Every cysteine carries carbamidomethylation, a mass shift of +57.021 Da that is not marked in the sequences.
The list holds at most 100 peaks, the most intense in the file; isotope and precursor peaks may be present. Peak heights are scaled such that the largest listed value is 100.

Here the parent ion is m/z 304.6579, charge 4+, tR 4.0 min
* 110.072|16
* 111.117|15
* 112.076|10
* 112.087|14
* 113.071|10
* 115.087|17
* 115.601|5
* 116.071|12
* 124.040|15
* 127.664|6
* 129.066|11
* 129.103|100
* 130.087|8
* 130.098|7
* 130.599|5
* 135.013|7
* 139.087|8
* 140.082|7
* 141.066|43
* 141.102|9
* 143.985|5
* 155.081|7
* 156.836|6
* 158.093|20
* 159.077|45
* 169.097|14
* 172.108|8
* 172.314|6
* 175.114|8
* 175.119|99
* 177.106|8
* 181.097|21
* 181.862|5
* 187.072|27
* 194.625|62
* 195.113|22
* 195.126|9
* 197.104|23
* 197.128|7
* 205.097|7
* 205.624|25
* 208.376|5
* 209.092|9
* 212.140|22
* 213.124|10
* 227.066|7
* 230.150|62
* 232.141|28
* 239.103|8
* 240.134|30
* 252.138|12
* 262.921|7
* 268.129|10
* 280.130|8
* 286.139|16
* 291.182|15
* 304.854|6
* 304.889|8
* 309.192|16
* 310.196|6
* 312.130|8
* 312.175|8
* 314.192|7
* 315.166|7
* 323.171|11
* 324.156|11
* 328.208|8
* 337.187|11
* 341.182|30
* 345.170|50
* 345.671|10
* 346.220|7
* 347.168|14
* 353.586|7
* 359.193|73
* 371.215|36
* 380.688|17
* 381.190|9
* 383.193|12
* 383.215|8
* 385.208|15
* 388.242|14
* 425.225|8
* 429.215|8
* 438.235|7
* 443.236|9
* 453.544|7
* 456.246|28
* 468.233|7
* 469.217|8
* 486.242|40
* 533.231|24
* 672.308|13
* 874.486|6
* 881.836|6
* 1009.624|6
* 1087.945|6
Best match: TKEPAGEN[Deamidated]GRR, probability 0.95
Modified residues: deamidation on N8
Bond coverage: 7 of 10
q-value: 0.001
Protein: NADPH--cytochrome P450 reductase (Por, P37040)
Residues: 496-506
Measured neutral mass: 1214.602 Da
Ions assigned: 112.09 is Imm-R-NH3, 130.09 is y3+++, 158.09 is y1-NH3, 175.12 is y1, 194.63 is y3++, 195.13 is y3++ isotope, 212.14 is b2-H2O, 213.12 is b2-NH3, 230.15 is b2, 252.14 is y4++, 314.19 is y2-NH3, 341.18 is b3-H2O, 345.17 is y6++, 345.67 is y6++ isotope, 359.19 is b3, 371.22 is y3-NH3, 380.69 is y7++, 381.19 is y7++ isotope, 388.24 is y3, 429.22 is y8++, 438.24 is b4-H2O, 456.25 is b4, 486.24 is y4-NH3, 672.31 is y6-NH3

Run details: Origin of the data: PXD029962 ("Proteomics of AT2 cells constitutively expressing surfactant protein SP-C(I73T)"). Sample origin: Mus musculus. Experimental condition: strain: C57BL/6J; material: isolated lung alveolar type 2 cells; genotype: Sftpc I73T knock-in (I73T/CreERT). Peptides were produced with trypsin as the protease. These are HCD spectra acquired on Q Exactive HF.